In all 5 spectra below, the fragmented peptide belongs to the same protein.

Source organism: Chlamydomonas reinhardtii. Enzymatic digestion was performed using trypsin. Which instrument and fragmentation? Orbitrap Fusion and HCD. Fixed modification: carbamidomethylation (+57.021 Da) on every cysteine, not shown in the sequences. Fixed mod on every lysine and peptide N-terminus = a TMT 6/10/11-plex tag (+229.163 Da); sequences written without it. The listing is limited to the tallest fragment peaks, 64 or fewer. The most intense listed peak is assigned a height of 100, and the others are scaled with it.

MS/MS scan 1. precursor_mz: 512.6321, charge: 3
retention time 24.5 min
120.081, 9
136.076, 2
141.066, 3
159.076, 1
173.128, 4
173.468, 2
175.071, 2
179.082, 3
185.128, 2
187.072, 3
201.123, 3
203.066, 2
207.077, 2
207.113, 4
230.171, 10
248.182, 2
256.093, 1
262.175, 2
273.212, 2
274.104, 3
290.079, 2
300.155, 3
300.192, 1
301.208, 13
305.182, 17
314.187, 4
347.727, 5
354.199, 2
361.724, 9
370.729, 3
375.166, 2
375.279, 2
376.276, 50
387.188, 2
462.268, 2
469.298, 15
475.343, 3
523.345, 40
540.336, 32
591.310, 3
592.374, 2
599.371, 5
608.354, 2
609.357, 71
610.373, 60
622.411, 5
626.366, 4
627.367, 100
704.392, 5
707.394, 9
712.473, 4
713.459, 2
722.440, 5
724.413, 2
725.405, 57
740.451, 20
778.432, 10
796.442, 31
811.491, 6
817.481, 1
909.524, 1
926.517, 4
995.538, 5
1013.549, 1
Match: APAASLADSFK (99%)
Explained peaks:
120.081, 9 "imm(F)"
136.076, 2 "?"
141.066, 3 "int AS-18"
159.076, 1 "int AS"
173.128, 4 "int SL-28"
173.468, 2 "?"
175.071, 2 "int DS-28"
179.082, 3 "?"
185.128, 2 "int LA"
187.072, 3 "int AD"
201.123, 3 "int SL"
203.066, 2 "int DS"
207.077, 2 "?"
207.113, 4 "?"
230.171, 10 "whole tag"
248.182, 2 "?"
256.093, 1 "int ADS-18"
262.175, 2 "y2^2"
273.212, 2 "a1"
274.104, 3 "int ADS"
290.079, 2 "?"
300.155, 3 "int LAD"
300.192, 1 "?"
301.208, 13 "b1"
305.182, 17 "?"
314.187, 4 "?"
347.727, 5 "?"
354.199, 2 "y4-18^2"
361.724, 9 "?"
370.729, 3 "?"
375.166, 2 "?"
375.279, 2 "?"
376.276, 50 "y1"
387.188, 2 "int SLAD"
462.268, 2 "?"
469.298, 15 "b3"
475.343, 3 "?"
523.345, 40 "y2"
540.336, 32 "b4"
591.310, 3 "?"
592.374, 2 "?"
599.371, 5 "a5"
608.354, 2 "?"
609.357, 71 "b5-18"
610.373, 60 "y3"
622.411, 5 "?"
626.366, 4 "?"
627.367, 100 "b5"
704.392, 5 "?"
707.394, 9 "y4-18"
712.473, 4 "?"
713.459, 2 "?"
722.440, 5 "b6-18"
724.413, 2 "?"
725.405, 57 "y4"
740.451, 20 "b6"
778.432, 10 "y5-18"
796.442, 31 "y5"
811.491, 6 "b7"
817.481, 1 "?"
909.524, 1 "y6"
926.517, 4 "b8"
995.538, 5 "b9-18"
1013.549, 1 "b9"

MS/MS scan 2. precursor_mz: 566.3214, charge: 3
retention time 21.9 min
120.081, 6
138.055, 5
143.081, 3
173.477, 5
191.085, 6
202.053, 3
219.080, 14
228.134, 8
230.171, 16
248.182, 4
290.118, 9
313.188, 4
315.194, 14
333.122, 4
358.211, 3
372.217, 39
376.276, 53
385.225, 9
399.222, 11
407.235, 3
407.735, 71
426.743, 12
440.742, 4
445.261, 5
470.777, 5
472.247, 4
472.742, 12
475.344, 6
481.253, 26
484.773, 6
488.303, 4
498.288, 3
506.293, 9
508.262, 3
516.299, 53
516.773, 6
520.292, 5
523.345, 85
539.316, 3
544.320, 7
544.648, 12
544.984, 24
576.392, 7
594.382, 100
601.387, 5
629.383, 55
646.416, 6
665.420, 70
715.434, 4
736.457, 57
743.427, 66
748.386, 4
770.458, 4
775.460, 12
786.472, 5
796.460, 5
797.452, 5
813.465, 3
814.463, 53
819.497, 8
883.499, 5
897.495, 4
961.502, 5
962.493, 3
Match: AGSALNAM(ox)AAAFK (99%)
Explained peaks:
120.081, 6 "imm(F)"
138.055, 5 "?"
143.081, 3 "int AA"
173.477, 5 "?"
191.085, 6 "int AM(ox)-28"
202.053, 3 "?"
219.080, 14 "int AM(ox)"
228.134, 8 "int LN"
230.171, 16 "whole tag"
248.182, 4 "?"
290.118, 9 "int AM(ox)A"
313.188, 4 "?"
315.194, 14 "?"
333.122, 4 "int NAM(ox)"
358.211, 3 "?"
372.217, 39 "?"
376.276, 53 "y1"
385.225, 9 "?"
399.222, 11 "?"
407.235, 3 "?"
407.735, 71 "?"
426.743, 12 "?"
440.742, 4 "?"
445.261, 5 "b3"
470.777, 5 "?"
472.247, 4 "?"
472.742, 12 "?"
475.344, 6 "?"
481.253, 26 "?"
484.773, 6 "?"
488.303, 4 "a4"
498.288, 3 "b4-18"
506.293, 9 "?"
508.262, 3 "?"
516.299, 53 "b4"
516.773, 6 "?"
520.292, 5 "?"
523.345, 85 "y2"
539.316, 3 "?"
544.320, 7 "?"
544.648, 12 "?"
544.984, 24 "parent-64^3"
576.392, 7 "?"
594.382, 100 "y3"
601.387, 5 "a5"
629.383, 55 "b5"
646.416, 6 "?"
665.420, 70 "y4"
715.434, 4 "a6"
736.457, 57 "y5"
743.427, 66 "b6"
748.386, 4 "?"
770.458, 4 "?"
775.460, 12 "?"
786.472, 5 "a7"
796.460, 5 "b7-18"
797.452, 5 "?"
813.465, 3 "?"
814.463, 53 "b7"
819.497, 8 "y6-64"
883.499, 5 "y6"
897.495, 4 "b8-64"
961.502, 5 "b8"
962.493, 3 "?"

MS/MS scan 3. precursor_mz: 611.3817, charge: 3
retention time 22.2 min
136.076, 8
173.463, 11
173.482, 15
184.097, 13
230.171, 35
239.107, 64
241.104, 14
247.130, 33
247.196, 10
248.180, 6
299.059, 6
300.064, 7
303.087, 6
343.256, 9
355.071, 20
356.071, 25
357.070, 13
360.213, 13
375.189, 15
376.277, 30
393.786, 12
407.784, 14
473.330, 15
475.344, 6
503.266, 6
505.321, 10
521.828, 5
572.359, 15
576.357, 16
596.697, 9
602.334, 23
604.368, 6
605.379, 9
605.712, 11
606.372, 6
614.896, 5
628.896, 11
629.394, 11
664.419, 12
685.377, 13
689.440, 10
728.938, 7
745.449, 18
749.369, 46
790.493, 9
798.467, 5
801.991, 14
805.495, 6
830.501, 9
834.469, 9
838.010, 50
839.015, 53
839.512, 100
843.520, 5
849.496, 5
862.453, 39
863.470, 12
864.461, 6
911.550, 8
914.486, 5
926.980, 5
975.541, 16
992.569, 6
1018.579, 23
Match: LNKPMTLAEK (99%)
Explained peaks:
136.076, 8 "?"
173.463, 11 "?"
173.482, 15 "?"
184.097, 13 "?"
230.171, 35 "whole tag"
239.107, 64 "?"
241.104, 14 "?"
247.130, 33 "?"
247.196, 10 "?"
248.180, 6 "?"
299.059, 6 "?"
300.064, 7 "?"
303.087, 6 "?"
343.256, 9 "b1"
355.071, 20 "?"
356.071, 25 "?"
357.070, 13 "?"
360.213, 13 "?"
375.189, 15 "?"
376.277, 30 "y1"
393.786, 12 "?"
407.784, 14 "b3^2"
473.330, 15 "?"
475.344, 6 "?"
503.266, 6 "?"
505.321, 10 "y2"
521.828, 5 "b5^2"
572.359, 15 "b6^2"
576.357, 16 "y3"
596.697, 9 "?"
602.334, 23 "?"
604.368, 6 "?"
605.379, 9 "parent-18^3"
605.712, 11 "parent-17^3"
606.372, 6 "?"
614.896, 5 "?"
628.896, 11 "b7^2"
629.394, 11 "b7^2 isotope"
664.419, 12 "b8^2"
685.377, 13 "?"
689.440, 10 "y4"
728.938, 7 "b9^2"
745.449, 18 "y9^2"
749.369, 46 "?"
790.493, 9 "y5"
798.467, 5 "?"
801.991, 14 "?"
805.495, 6 "?"
830.501, 9 "?"
834.469, 9 "?"
838.010, 50 "?"
839.015, 53 "?"
839.512, 100 "?"
843.520, 5 "?"
849.496, 5 "?"
862.453, 39 "?"
863.470, 12 "?"
864.461, 6 "?"
911.550, 8 "?"
914.486, 5 "?"
926.980, 5 "?"
975.541, 16 "?"
992.569, 6 "?"
1018.579, 23 "y7"

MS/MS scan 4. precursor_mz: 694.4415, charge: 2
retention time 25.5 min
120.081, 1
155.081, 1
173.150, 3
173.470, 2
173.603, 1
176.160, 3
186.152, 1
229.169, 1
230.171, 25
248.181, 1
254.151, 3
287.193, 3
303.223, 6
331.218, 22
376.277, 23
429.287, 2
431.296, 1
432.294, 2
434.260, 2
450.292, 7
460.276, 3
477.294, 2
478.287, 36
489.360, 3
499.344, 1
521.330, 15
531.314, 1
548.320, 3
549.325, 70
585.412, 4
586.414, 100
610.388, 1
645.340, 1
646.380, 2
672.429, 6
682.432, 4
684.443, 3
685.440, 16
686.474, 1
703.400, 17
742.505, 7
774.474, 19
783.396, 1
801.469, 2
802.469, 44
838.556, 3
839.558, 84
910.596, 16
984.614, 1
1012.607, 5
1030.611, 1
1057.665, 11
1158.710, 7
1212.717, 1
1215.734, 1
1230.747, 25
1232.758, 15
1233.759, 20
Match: TFAPGVPLK (99%)
Explained peaks:
120.081, 1 "imm(F)"
155.081, 1 "int PG"
173.150, 3 "?"
173.470, 2 "?"
173.603, 1 "?"
176.160, 3 "?"
186.152, 1 "?"
229.169, 1 "?"
230.171, 25 "whole tag"
248.181, 1 "?"
254.151, 3 "int PGV"
287.193, 3 "?"
303.223, 6 "a1"
331.218, 22 "b1"
376.277, 23 "y1"
429.287, 2 "?"
431.296, 1 "?"
432.294, 2 "?"
434.260, 2 "?"
450.292, 7 "a2"
460.276, 3 "b2-18"
477.294, 2 "?"
478.287, 36 "b2"
489.360, 3 "y2"
499.344, 1 "?"
521.330, 15 "a3"
531.314, 1 "b3-18"
548.320, 3 "?"
549.325, 70 "b3"
585.412, 4 "?"
586.414, 100 "y3"
610.388, 1 "?"
645.340, 1 "?"
646.380, 2 "b4"
672.429, 6 "?"
682.432, 4 "?"
684.443, 3 "?"
685.440, 16 "parent-18^2"
686.474, 1 "?"
703.400, 17 "b5"
742.505, 7 "y5"
774.474, 19 "a6"
783.396, 1 "?"
801.469, 2 "?"
802.469, 44 "b6"
838.556, 3 "?"
839.558, 84 "y6"
910.596, 16 "y7"
984.614, 1 "a8"
1012.607, 5 "b8"
1030.611, 1 "?"
1057.665, 11 "y8"
1158.710, 7 "?"
1212.717, 1 "?"
1215.734, 1 "?"
1230.747, 25 "?"
1232.758, 15 "?"
1233.759, 20 "?"

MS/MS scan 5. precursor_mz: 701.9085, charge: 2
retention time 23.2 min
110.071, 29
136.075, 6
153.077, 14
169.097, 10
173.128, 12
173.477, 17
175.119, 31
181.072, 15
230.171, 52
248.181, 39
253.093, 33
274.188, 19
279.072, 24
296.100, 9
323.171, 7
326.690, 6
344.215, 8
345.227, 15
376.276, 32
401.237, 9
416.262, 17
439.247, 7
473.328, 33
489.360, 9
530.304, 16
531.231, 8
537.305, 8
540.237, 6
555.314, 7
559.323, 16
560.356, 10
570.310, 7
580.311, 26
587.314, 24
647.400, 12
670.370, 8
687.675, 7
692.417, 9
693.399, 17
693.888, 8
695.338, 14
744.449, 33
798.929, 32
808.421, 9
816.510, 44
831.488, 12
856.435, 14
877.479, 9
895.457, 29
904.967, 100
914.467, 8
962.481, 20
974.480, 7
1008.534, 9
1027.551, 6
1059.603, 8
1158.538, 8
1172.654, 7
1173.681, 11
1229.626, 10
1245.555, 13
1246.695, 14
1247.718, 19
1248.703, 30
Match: NGWPTELK (95%)
Explained peaks:
110.071, 29 "?"
136.075, 6 "?"
153.077, 14 "?"
169.097, 10 "?"
173.128, 12 "?"
173.477, 17 "?"
175.119, 31 "?"
181.072, 15 "?"
230.171, 52 "whole tag"
248.181, 39 "?"
253.093, 33 "?"
274.188, 19 "?"
279.072, 24 "?"
296.100, 9 "?"
323.171, 7 "?"
326.690, 6 "?"
344.215, 8 "b1"
345.227, 15 "?"
376.276, 32 "y1"
401.237, 9 "b2"
416.262, 17 "?"
439.247, 7 "?"
473.328, 33 "?"
489.360, 9 "y2"
530.304, 16 "y7^2"
531.231, 8 "?"
537.305, 8 "?"
540.237, 6 "?"
555.314, 7 "?"
559.323, 16 "a3"
560.356, 10 "?"
570.310, 7 "?"
580.311, 26 "?"
587.314, 24 "b3"
647.400, 12 "?"
670.370, 8 "?"
687.675, 7 "?"
692.417, 9 "?"
693.399, 17 "parent-17^2"
693.888, 8 "?"
695.338, 14 "?"
744.449, 33 "?"
798.929, 32 "?"
808.421, 9 "?"
816.510, 44 "y5"
831.488, 12 "?"
856.435, 14 "?"
877.479, 9 "?"
895.457, 29 "?"
904.967, 100 "?"
914.467, 8 "b6"
962.481, 20 "?"
974.480, 7 "?"
1008.534, 9 "?"
1027.551, 6 "b7"
1059.603, 8 "y7"
1158.538, 8 "?"
1172.654, 7 "?"
1173.681, 11 "?"
1229.626, 10 "?"
1245.555, 13 "?"
1246.695, 14 "?"
1247.718, 19 "?"
1248.703, 30 "?"

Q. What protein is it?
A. Aconitate hydratase, mitochondrial (CHLRE_01g042750v5, A0A2K3E7I5).

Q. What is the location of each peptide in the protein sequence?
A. LNKPMTLAEK (90-99), APAASLADSFK (354-364), NGWPTELK (412-419), TFAPGVPLK (775-783), AGSALNAMAAAFK (812-824).

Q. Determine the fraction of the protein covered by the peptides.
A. 51 of 828 residues, which is 6%.